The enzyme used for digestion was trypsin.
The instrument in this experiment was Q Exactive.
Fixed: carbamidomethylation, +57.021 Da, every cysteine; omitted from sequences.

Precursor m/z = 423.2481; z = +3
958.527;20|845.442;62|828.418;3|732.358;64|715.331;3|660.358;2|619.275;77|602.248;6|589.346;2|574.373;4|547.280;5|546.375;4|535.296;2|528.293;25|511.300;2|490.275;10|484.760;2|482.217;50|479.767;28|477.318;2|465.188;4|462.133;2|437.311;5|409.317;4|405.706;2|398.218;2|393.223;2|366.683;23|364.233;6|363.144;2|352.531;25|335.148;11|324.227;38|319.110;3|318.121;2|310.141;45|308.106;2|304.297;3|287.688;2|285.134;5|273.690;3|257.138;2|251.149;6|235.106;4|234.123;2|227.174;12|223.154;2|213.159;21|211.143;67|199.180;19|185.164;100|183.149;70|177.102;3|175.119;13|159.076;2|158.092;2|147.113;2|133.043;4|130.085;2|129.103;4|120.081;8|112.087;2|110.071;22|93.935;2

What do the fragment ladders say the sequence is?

The neutral mass calculated from the precursor m/z 423.2481 and charge 3+ is 1266.722 Da.

y ladder, starting at 19.018 for water plus a proton, read from the C-terminus:
y1 175.119: +156.101 = R
y2 335.148: +160.029 = C(+57.02)
y3 482.217: +147.069 = F
y4 619.275: +137.058 = H
y5 732.358: +113.083 = L/I
y6 845.442: +113.084 = L/I
y7 958.527: +113.085 = L/I
Step from the last y ion to MH+: 309.20 = a gap, left open

What the steps support is <309.20>LLLHFCR; they leave the rest open. I and L are not distinguished.

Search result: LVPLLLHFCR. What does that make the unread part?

309.20 Da is LVP, whose residues add up to 309.205.
Calculated mass 1266.727 Da; observed 1266.722 Da.

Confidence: firm
Fragment ions: 175.119 y1 +R, 335.148 y2 +C, 482.217 y3 +F, 619.275 y4 +H, 310.141 y4^2, 732.358 y5 +L, 366.683 y5^2, 845.442 y6 +L, 958.527 y7 +L, 479.767 y7^2, 528.293 y8^2 +P, 352.531 y8^3, 213.159 b2 +LV, 158.092 y1-NH3, 318.121 y2-NH3, 465.188 y3-NH3, 602.248 y4-NH3, 715.331 y5-NH3, 828.418 y6-NH3, 185.164 a2, 183.149 int PL-CO, 199.180 int LL-CO, 211.143 int PL, 223.154 int LH-CO, 227.174 int LL, 251.149 int LH, 257.138 int HF-CO, 285.134 int HF, 308.106 int FC, 324.227 int PLL, 364.233 int LLH, 398.218 int LHF, 437.311 int PLLL, 477.318 int LLLH, 511.300 int LLHF, 574.373 int PLLLH, 110.071 H immonium, 112.087 R-NH3 immonium, 120.081 F immonium, 133.043 C(cam) immonium